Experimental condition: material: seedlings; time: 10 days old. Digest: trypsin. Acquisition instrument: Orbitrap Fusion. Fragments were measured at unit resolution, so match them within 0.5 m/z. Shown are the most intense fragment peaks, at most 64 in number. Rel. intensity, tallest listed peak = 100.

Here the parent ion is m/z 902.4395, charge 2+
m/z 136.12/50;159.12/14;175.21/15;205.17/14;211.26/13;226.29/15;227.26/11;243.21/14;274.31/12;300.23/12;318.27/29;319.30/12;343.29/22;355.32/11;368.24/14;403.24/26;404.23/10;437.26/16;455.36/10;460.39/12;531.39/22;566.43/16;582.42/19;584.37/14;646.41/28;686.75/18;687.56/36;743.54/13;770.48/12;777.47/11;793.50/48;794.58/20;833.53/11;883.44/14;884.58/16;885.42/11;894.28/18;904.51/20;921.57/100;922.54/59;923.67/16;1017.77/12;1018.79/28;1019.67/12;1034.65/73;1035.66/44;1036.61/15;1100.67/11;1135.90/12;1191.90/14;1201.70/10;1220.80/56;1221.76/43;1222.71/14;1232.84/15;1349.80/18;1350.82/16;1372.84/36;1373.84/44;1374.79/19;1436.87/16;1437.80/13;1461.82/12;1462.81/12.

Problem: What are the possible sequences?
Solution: FGYSEWIQFDASVVR
Est. probability: 99%

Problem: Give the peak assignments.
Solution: y8 = 921.57, y9 = 1034.65, y8 isotope = 922.54, y10 = 1220.80, Imm-Y = 136.12, y7 = 793.50, y9 isotope = 1035.66, y10 isotope = 1221.76, y6 = 646.41, y5 = 531.39, y8-NH3 = 904.51, y7 isotope = 794.58, y11 = 1349.80, y11 isotope = 1350.82, b4-H2O = 437.26, y12 = 1436.87, y1 = 175.21, Imm-W = 159.12, b5 = 584.37, b3 = 368.24, b7 = 883.44, b2 = 205.17, y12 isotope = 1437.80, y2 = 274.31, y4 = 460.39, b6 = 770.48, y3-H2O = 355.32, b4 = 455.36

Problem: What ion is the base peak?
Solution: The ion at m/z 921.57 is y8, corresponding to the last 8 residues (QFDASVVR), charge 1+.